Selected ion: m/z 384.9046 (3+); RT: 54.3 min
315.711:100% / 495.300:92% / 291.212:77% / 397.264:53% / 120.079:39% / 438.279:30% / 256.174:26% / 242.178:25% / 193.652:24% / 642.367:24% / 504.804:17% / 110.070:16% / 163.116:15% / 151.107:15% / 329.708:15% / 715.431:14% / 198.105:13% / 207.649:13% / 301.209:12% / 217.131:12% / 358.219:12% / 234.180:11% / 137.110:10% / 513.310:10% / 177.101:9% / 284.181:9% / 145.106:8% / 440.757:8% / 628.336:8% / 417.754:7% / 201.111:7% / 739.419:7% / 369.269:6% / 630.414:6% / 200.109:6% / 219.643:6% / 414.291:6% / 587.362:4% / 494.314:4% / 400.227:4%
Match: (itraq4)-RIPFGFK(itraq4) 0.99
Modifications: an iTRAQ 4-plex tag on the N-terminus and an iTRAQ 4-plex tag on K7; Elemental formula: C51[13C]6H89N13[15N]2O10; Theoretical neutral mass: 1151.7059 Da; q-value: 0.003; Protein match: DNA-directed RNA polymerase II subunit RPB1 (POLR2A, P24928); Position in protein: 797-803; Neutral mass: 1151.692 Da; Residues the ladder does not order: none
Annotated peaks: 495.300 -> y3 | 291.212 -> y1 | 397.264 -> b2-17 | 120.079 -> Imm-F | 438.279 -> y2 | 256.174 -> b3^2 | 642.367 -> y4 | 151.107 -> b1^2 | 329.708 -> b4^2 | 715.431 -> b5 | 207.649 -> b2^2 | 301.209 -> b1 | 358.219 -> b5^2 | 145.106 -> tag ion | 739.419 -> y5 | 219.643 -> y2^2 | 414.291 -> b2 | 494.314 -> b3-17

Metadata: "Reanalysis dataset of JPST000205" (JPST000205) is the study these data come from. The specimen is from Homo sapiens. Conditions of this sample: strain: HCT116; material: cells; health: colorectal cancer; itraq mix: metastatic clone (116, 117) vs non-metastatic parent clone (114, 115). The proteins had been digested by trypsin. Spectrometer: LTQ Orbitrap Velos.